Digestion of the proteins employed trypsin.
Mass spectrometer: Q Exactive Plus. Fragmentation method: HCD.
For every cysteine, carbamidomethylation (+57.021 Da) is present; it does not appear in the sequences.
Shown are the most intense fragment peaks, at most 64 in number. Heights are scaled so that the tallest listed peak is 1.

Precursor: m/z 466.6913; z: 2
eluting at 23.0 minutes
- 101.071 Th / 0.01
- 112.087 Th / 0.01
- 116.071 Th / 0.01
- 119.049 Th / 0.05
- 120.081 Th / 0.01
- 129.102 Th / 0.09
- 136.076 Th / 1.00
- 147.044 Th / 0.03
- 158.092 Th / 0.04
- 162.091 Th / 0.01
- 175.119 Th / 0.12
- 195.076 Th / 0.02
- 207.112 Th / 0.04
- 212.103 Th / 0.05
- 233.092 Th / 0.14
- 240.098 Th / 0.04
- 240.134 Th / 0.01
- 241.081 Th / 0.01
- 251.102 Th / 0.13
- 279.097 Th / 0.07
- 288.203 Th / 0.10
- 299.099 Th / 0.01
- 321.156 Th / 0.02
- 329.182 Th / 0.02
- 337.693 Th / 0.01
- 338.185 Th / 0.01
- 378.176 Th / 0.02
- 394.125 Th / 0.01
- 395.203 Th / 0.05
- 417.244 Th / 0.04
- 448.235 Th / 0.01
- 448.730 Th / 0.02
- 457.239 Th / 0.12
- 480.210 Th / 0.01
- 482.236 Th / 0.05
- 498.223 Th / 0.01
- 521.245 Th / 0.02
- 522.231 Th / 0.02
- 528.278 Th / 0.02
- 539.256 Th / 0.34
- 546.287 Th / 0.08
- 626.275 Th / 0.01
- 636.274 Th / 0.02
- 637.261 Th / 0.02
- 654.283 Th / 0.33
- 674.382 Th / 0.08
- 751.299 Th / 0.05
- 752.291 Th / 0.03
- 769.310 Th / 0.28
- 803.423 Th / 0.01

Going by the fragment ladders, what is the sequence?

At charge 2+, a precursor m/z of 466.6913 gives a neutral mass of 931.368 Da.

The y ladder begins at 19.018 (water plus a proton) and is read from the C-terminus:
y1 175.119: +156.101 = R
y2 338.185: +163.066 = Y
y3 395.203: +57.018 = G
y4 482.236: +87.033 = S
y5 539.256: +57.020 = G
y6 654.283: +115.027 = maybe D
y7 769.310: +115.027 = D
Final y -> MH+: 163.07 = Y

From the N-terminus, the b series, with one proton (1.007) as its origin:
b2 279.097: +278.090 = possibly D + Y, or F + M, or M + M(+15.99) (order not shown)
b3 394.125: +115.028 = maybe D

Together the steps give YD[gap 115.028]GSGYR, with each open stretch written as its mass.

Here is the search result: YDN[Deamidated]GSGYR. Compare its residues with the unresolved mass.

The gap of 115.028 is N[Deamidated], calculated 115.027.
Peptide mass: 931.367 Da (calculated).

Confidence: secure, 99%
Peak annotations:
- R-NH3 immonium, 112.087
- Y immonium, 136.076
- y1-NH3, 158.092
- y1, 175.119
- a2, 251.102
- b2, 279.097
- y2-NH3, 321.156
- y2, 338.185
- y3-NH3, 378.176
- b3, 394.125
- y3, 395.203
- y4, 482.236
- y5-H2O, 521.245
- y5-NH3, 522.231
- y5, 539.256
- y6-H2O, 636.274
- y6-NH3, 637.261
- y6, 654.283
- y7-H2O, 751.299
- y7, 769.310